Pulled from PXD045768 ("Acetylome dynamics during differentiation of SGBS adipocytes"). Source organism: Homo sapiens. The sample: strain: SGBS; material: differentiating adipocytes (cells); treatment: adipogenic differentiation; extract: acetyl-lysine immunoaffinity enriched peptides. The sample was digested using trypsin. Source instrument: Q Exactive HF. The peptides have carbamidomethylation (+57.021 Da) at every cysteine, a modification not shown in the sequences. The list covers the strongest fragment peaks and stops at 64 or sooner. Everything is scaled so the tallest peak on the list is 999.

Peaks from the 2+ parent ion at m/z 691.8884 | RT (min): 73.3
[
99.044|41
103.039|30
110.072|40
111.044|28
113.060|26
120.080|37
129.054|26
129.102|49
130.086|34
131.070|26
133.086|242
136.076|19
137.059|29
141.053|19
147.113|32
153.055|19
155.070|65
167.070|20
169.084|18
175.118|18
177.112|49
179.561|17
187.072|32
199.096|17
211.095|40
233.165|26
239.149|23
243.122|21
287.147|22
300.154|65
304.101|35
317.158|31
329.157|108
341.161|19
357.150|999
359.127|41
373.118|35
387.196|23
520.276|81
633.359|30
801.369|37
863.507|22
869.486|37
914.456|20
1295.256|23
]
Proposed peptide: DALITHVLPFEK (fairly high)
PTMs: none | Calculated monoisotopic mass: 1381.7606 Da | Precursor error: +1.2 ppm | Matched intensity: 16% | Cleavage: one end was not made by the enzyme | Residues whose order the peaks leave open: D1-A2, I4-T5, H6-V7, P9-E11
Ions assigned: 110.072 = immonium H, 120.080 = immonium F, 129.102 = y1-H2O, 130.086 = y1-NH3, 147.113 = y1, 187.072 = b2, 300.154 = b3, 520.276 = y4, 633.359 = y5, 869.486 = y7